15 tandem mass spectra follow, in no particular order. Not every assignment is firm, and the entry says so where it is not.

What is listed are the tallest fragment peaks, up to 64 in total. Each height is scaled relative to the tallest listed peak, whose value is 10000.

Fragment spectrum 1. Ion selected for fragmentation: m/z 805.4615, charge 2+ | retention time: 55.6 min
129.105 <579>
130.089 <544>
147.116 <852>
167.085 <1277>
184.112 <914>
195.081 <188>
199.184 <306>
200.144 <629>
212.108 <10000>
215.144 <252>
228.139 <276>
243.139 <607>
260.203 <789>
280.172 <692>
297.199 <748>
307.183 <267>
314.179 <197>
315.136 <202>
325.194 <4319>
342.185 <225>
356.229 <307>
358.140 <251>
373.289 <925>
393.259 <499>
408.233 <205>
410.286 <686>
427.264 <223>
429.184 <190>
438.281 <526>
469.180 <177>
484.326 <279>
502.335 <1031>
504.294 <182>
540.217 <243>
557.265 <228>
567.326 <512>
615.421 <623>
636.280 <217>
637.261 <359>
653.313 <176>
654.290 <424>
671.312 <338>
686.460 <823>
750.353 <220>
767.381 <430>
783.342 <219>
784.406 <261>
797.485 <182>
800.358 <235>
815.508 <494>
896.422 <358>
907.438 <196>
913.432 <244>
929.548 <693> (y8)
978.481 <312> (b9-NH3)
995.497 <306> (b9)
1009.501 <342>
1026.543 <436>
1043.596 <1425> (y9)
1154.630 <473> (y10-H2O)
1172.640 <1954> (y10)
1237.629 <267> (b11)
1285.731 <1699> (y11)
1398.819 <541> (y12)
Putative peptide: PNILENKEGLELLK (99%)
Organism: Homo sapiens

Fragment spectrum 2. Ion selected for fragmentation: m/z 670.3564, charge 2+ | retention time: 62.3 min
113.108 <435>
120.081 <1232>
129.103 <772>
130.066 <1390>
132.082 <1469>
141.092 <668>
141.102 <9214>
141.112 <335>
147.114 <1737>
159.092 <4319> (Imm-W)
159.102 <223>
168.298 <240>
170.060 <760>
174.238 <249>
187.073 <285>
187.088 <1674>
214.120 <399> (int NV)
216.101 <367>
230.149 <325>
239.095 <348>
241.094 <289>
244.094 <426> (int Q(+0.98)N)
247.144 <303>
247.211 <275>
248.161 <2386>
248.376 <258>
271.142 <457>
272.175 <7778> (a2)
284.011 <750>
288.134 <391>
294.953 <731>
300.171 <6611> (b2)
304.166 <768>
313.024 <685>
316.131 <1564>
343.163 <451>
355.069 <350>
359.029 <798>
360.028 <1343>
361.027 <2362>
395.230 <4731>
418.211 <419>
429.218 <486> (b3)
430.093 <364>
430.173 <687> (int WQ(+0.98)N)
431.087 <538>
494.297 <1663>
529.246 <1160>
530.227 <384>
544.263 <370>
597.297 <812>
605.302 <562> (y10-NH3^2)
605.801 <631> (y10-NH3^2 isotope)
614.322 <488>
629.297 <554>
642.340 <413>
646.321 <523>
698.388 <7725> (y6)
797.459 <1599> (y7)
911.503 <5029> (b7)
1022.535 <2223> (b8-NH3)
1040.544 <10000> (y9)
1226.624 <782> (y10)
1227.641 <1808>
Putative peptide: IWQ(+0.98)NVLRQGQP (90%)

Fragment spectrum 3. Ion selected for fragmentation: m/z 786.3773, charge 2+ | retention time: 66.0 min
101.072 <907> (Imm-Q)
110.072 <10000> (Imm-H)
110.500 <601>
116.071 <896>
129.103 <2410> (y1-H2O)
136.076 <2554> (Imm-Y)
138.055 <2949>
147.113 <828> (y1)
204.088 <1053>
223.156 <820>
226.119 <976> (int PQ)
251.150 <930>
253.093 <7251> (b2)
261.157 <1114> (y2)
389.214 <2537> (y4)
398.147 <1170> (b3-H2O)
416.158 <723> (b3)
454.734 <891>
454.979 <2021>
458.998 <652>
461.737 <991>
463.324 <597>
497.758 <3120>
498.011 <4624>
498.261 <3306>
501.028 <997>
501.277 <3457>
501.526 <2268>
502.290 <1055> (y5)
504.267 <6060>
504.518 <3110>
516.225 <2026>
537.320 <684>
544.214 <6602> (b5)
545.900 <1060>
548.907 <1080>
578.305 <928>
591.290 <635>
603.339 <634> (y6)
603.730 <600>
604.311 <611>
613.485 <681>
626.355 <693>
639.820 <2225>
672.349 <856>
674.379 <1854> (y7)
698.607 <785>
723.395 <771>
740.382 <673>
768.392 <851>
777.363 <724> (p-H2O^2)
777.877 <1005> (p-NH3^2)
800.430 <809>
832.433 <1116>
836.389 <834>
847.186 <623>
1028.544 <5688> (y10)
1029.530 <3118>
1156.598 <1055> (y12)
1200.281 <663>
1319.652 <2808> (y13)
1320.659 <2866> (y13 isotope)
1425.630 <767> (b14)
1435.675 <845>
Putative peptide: HDYGAPQEATLGANK (99%)
Organism: Homo sapiens

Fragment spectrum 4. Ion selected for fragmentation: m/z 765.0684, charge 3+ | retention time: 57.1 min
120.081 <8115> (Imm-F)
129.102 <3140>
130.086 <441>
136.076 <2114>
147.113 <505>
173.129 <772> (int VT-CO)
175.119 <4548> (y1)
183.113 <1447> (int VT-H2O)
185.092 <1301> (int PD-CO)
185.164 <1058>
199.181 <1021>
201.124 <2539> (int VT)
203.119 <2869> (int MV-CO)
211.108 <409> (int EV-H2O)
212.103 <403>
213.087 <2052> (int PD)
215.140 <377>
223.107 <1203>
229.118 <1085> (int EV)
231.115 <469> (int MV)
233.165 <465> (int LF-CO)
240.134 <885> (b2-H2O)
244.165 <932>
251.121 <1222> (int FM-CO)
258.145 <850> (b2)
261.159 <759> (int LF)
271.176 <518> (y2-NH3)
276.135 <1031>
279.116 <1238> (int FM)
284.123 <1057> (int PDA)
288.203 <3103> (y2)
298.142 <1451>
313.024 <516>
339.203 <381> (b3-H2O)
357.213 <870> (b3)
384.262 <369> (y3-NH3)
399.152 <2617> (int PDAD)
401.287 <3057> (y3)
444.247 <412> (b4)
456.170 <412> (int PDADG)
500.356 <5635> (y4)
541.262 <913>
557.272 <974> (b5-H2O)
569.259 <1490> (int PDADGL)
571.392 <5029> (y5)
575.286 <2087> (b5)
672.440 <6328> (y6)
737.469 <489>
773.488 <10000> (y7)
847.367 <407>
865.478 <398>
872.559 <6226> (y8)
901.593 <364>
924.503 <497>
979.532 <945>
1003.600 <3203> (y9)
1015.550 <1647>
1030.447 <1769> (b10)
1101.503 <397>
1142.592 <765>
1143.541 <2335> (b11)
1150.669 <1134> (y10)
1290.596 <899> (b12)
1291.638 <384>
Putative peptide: KEVSMPDADGLFMVTTAVIIR (99%)
Organism: Homo sapiens

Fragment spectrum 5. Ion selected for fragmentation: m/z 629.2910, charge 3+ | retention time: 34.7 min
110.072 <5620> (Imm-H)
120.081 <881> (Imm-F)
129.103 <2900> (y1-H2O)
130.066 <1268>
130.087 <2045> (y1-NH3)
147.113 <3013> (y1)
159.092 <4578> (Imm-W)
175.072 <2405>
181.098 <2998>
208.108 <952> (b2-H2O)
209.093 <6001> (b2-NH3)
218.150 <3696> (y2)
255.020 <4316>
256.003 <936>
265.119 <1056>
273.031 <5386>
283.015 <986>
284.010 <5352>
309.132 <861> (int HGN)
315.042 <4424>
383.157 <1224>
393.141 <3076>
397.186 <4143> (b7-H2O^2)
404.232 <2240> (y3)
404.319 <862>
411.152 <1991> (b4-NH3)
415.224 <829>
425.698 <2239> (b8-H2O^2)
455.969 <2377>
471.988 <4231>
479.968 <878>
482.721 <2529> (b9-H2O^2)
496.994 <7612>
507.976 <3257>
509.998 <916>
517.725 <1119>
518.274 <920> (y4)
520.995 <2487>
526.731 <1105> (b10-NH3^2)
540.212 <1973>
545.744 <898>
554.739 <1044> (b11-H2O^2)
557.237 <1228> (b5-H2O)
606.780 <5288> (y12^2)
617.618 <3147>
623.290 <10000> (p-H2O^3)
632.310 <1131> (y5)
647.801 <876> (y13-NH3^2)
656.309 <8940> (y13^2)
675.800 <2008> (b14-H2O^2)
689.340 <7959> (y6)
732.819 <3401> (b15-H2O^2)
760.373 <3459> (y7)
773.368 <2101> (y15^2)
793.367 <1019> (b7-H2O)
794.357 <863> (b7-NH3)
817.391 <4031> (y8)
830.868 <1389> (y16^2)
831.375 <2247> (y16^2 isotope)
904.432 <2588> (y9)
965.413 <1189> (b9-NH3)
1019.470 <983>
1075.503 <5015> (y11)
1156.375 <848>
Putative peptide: QPDSFVHGNSGAGNNWAK (99%)
Organism: Homo sapiens

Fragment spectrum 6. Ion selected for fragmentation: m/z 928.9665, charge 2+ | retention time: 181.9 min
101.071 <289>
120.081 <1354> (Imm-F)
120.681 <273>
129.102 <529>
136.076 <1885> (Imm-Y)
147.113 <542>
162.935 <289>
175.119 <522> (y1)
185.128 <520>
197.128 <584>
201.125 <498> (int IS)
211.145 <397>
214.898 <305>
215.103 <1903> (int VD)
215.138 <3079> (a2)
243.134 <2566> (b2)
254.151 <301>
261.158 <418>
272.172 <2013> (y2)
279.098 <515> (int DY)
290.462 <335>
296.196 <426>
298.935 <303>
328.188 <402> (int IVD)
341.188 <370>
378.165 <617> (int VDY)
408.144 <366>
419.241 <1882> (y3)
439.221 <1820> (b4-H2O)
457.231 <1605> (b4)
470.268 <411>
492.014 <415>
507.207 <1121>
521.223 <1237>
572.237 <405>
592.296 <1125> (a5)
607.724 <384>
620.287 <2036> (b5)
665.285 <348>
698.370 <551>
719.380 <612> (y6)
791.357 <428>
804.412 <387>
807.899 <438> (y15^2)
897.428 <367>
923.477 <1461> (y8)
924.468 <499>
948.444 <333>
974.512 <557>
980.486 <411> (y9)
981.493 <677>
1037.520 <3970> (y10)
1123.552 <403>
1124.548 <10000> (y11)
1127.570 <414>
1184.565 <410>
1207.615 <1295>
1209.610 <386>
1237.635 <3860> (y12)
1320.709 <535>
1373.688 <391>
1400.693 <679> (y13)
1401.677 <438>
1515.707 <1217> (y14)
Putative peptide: EIVDYISGGGFSNVFPR (99%)
Organism: Homo sapiens

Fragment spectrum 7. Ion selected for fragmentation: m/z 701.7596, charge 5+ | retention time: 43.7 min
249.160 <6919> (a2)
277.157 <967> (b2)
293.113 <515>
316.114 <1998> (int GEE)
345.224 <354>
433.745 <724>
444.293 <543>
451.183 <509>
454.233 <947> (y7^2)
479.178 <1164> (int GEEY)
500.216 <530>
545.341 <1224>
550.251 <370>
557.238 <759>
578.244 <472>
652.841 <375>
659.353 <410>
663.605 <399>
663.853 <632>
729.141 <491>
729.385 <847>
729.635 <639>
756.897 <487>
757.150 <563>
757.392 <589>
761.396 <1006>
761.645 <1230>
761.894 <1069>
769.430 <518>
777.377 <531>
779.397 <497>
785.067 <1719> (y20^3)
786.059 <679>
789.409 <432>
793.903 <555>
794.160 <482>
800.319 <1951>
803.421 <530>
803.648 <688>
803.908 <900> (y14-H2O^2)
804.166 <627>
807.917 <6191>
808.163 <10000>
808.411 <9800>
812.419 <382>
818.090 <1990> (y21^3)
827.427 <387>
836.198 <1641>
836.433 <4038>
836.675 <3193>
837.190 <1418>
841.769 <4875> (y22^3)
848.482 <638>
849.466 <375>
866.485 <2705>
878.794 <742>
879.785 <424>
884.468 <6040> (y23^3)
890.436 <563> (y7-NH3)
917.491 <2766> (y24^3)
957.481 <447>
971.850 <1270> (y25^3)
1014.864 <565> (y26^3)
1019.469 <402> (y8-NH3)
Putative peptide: YLGEEYVKAVGNLRKC(+57.02)STSSLLEAC(+57.02)TFRRP (90%)
Organism: Homo sapiens

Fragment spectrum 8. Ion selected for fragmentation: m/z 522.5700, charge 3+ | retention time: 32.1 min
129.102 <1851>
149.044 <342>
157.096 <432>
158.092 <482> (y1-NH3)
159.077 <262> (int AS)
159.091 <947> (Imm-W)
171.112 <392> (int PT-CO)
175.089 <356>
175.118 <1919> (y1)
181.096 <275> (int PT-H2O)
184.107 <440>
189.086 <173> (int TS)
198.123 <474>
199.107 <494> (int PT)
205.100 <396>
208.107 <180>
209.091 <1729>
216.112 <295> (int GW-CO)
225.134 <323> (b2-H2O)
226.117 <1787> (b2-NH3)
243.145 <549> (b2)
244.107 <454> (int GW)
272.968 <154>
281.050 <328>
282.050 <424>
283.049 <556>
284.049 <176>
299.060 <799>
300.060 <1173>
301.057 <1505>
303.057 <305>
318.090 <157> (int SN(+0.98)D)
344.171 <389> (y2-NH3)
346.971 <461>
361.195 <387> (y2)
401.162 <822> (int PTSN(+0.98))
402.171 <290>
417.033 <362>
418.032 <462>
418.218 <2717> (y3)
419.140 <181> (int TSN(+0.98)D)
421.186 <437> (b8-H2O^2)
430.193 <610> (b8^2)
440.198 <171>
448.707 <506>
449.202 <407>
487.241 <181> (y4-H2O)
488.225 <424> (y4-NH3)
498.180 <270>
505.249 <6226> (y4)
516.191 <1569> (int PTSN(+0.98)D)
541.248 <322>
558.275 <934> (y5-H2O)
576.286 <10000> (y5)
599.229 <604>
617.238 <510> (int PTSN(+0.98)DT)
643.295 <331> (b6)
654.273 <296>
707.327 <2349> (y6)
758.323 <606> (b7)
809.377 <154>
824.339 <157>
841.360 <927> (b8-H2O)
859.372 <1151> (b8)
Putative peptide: NKPTSN(+0.98)DTMASGWR (95%)
Organism: Homo sapiens

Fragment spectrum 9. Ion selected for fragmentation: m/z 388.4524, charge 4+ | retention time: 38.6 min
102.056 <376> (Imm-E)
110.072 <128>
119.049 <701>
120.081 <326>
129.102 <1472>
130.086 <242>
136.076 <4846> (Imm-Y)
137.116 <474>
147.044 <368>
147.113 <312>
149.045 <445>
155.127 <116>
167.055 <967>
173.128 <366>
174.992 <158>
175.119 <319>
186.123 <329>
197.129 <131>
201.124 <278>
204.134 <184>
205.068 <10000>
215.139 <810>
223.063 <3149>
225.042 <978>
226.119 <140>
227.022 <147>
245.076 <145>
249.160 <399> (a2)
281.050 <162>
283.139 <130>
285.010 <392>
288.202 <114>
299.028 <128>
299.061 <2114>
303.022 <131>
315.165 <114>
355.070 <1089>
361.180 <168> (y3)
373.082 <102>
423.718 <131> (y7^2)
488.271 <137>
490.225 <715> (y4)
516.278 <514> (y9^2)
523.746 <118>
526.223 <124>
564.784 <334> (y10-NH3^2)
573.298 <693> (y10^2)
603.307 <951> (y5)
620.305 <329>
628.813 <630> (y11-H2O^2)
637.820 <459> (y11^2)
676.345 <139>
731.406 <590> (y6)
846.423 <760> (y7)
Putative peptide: YLENGKDKLERAD (99%)
Organism: Homo sapiens

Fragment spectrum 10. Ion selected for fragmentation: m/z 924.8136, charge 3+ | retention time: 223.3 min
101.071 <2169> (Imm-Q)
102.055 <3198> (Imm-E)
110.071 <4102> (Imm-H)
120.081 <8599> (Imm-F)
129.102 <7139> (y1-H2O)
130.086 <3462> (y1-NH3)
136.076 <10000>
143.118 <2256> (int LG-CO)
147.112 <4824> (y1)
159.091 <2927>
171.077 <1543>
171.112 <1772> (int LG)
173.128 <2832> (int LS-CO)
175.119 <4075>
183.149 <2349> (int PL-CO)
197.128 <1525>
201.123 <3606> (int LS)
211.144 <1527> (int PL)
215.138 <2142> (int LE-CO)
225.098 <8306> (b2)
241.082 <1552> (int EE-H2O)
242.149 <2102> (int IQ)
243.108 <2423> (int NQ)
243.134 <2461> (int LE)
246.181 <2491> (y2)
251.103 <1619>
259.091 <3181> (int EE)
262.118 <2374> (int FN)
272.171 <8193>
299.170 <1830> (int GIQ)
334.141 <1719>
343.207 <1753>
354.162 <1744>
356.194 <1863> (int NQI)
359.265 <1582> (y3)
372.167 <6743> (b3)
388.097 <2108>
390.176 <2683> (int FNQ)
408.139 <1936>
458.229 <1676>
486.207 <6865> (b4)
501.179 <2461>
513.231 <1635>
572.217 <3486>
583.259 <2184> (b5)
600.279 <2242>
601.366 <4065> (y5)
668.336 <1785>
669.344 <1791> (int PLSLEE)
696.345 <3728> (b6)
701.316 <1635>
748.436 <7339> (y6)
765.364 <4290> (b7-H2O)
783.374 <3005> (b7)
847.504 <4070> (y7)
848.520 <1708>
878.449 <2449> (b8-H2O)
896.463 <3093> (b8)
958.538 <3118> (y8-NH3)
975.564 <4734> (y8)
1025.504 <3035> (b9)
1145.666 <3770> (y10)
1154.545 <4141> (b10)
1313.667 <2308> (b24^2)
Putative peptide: SHFNPLSLEELGSN(+0.98)TGIQVFNQIVK (80%); or SHFNPLSLEELGSNTGIQVFNQIVK isolated at M+1 (20%)
Either deamidation, or the instrument picked a heavier isotope.
Organism: Homo sapiens

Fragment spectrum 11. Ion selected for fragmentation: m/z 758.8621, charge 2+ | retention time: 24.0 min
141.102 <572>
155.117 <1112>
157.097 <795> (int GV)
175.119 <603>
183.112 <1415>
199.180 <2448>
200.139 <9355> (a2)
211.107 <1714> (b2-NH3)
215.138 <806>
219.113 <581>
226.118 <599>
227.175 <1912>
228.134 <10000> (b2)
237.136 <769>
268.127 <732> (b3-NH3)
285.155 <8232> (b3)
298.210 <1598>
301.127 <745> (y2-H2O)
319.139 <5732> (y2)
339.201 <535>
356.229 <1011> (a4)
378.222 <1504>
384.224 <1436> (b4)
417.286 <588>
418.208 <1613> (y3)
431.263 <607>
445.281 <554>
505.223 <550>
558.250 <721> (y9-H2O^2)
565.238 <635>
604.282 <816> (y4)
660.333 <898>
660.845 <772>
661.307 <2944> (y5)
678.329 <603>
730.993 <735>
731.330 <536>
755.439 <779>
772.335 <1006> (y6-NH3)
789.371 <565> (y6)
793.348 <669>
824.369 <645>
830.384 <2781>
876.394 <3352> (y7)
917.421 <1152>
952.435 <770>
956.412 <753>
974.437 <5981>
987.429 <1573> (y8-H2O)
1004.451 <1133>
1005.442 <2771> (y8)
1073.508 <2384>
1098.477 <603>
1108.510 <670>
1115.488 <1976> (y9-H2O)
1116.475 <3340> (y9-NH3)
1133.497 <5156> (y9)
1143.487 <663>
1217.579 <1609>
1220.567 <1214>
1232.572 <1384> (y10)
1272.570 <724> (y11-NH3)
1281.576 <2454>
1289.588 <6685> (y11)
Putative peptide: NLGVQQ(+0.98)SQGWVHY (75%); or NLGVQ(+0.98)QSQGWVHY (20%)
Same sequence; the site is what is uncertain.
Organism: Homo sapiens

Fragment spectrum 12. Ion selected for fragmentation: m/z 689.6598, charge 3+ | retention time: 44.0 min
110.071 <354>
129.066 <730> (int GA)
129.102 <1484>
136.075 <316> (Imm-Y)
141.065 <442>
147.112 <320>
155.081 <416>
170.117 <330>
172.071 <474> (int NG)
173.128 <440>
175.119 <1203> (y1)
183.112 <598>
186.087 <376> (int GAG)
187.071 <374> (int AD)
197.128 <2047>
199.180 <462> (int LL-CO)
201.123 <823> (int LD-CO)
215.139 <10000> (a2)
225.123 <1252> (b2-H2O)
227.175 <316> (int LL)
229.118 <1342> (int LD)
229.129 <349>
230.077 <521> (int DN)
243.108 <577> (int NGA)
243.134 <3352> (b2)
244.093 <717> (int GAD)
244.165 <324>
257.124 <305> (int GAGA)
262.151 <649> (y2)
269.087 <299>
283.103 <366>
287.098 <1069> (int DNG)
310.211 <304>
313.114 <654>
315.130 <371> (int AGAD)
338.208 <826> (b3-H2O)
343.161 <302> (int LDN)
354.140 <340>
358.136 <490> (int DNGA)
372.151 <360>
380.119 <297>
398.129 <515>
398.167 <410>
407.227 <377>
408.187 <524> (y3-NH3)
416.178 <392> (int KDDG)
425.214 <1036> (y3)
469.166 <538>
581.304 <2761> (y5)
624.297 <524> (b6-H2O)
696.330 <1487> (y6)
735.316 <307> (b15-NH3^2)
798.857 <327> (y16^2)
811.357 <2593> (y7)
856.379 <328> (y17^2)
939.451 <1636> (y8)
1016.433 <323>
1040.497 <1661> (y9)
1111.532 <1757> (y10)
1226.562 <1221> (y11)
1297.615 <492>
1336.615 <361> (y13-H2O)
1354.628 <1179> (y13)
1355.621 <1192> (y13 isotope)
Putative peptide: ELLDNGAGADATKDDGVYSR (99%)
Organism: Homo sapiens

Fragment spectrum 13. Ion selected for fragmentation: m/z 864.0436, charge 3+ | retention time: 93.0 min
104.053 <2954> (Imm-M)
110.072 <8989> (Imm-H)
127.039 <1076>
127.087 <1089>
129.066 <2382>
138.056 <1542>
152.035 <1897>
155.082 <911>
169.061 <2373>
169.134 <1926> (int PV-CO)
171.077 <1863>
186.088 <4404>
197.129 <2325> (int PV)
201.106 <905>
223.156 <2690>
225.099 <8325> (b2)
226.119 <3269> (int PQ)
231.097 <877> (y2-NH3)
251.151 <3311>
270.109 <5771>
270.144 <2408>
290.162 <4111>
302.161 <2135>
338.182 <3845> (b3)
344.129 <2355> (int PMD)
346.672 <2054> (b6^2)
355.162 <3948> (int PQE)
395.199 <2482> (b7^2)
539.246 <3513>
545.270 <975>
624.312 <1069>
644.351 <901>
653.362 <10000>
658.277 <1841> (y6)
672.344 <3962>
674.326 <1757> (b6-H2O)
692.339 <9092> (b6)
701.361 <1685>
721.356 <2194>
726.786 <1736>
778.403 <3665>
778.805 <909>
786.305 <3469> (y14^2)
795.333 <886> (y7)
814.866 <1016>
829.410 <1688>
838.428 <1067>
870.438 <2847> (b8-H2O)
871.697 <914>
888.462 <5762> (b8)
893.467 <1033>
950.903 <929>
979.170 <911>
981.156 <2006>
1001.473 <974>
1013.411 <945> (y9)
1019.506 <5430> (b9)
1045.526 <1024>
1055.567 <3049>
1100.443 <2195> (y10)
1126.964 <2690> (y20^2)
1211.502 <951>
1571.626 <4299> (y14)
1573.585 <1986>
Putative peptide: HSLPQEPVMPMDQSSMHSDHAQT (90%)
Organism: Homo sapiens

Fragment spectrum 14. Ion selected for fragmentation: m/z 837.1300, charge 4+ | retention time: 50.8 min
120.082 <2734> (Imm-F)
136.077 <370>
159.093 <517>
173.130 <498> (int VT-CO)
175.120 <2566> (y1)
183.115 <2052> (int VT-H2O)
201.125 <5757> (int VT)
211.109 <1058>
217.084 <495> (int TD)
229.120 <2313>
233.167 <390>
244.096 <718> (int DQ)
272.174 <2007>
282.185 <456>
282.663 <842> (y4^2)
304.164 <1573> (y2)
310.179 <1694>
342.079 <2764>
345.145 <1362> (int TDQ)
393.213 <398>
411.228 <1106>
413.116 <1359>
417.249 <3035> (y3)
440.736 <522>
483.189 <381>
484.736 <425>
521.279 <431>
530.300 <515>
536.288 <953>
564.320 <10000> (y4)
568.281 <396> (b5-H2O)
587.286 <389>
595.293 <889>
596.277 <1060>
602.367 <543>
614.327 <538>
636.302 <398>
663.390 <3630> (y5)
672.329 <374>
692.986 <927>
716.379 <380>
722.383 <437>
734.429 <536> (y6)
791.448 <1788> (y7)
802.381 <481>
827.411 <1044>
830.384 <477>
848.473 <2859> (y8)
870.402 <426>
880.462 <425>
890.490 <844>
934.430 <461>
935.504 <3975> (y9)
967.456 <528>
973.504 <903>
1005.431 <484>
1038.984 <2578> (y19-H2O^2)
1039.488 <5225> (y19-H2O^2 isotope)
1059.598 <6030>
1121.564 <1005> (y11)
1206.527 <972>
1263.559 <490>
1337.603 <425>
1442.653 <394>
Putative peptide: (+43.01)-VVTDQFLC(+57.02)SGTQEDESPC(+57.02)KGESGGAVFLER (90%)
Organism: Homo sapiens

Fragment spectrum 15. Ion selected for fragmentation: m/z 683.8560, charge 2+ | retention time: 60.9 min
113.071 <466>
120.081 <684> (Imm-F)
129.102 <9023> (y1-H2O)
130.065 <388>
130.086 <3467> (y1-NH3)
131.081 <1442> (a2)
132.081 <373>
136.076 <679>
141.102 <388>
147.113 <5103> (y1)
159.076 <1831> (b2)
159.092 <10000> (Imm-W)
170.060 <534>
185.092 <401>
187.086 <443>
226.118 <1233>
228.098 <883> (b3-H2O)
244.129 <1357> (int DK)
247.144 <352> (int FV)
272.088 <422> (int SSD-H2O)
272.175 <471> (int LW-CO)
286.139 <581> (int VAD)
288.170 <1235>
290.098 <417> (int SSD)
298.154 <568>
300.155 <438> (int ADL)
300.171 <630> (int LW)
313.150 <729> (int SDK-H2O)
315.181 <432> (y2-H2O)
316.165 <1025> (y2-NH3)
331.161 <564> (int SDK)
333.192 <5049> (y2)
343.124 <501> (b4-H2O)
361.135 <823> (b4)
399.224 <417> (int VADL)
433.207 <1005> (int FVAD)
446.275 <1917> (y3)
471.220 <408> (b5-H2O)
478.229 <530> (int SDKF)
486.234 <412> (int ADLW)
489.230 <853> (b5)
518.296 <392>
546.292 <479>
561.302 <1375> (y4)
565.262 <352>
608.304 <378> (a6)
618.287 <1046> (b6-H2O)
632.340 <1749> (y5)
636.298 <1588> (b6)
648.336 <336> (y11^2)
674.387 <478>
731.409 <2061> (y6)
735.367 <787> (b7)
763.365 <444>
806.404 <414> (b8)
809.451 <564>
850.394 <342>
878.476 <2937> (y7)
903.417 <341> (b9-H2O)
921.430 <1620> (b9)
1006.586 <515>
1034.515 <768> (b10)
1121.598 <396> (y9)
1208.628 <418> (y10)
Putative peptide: ASSDKFVADLWK (99%)
Organism: Homo sapiens

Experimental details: Sampled organism(s): Homo sapiens. MS2 fragmentation method: HCD.